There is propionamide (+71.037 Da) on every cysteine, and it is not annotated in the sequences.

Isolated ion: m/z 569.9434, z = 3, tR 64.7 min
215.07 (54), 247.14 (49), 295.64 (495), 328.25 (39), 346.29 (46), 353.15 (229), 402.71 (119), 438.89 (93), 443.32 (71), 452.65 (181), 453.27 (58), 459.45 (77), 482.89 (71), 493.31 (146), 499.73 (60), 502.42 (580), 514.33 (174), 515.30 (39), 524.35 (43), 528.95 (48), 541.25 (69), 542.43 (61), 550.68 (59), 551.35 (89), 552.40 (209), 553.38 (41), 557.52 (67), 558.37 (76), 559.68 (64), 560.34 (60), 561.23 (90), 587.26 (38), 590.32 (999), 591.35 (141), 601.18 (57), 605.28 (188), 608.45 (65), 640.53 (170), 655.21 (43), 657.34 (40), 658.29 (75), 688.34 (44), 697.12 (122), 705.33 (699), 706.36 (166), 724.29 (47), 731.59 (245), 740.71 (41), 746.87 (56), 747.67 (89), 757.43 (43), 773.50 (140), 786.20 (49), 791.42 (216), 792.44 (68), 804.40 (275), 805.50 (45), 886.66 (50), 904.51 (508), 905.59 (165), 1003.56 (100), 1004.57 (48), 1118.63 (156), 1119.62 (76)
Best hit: FVVDGSWIVDPGCSR [very strong]
Molecular formula: C76H114N20O23S
Calculated mass: 1706.8086 Da
Mass error: -0.2 ppm
Matched intensity: 74%
Cleavages seen: 8 of 14
Precursor neutral mass: 1706.808 Da
Order taken from the database: F1-V2, D4-S6, G12-R15
Fragment annotation: {"590.32": "y5", "705.33": "y6", "502.42": "b9^2+", "904.51": "b8", "295.64": "y5^2+", "804.40": "y7", "731.59": "y13^2+", "353.15": "y6^2+", "791.42": "b7", "552.40": "y9^2+", "605.28": "b6", "452.65": "b8^2+", "706.36": "y6 isotope", "905.59": "b8 isotope", "1118.63": "b10", "493.31": "y4", "591.35": "y5 isotope", "773.50": "b7-H2O", "402.71": "y7^2+", "1003.56": "b9", "459.45": "y8^2+", "1119.62": "b10 isotope", "443.32": "b4-H2O", "792.44": "b7 isotope", "608.45": "b11^2+", "1004.57": "b9 isotope", "346.29": "b3", "805.50": "y7 isotope", "688.34": "y6-NH3", "328.25": "b3-H2O"}

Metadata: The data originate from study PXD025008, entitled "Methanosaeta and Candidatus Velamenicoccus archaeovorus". Enzymatic digestion was performed using trypsin. The peptide ions were fragmented by CID; the mass spectrometer was LTQ Orbitrap Velos. Expect fragment mass errors of up to 0.5 m/z.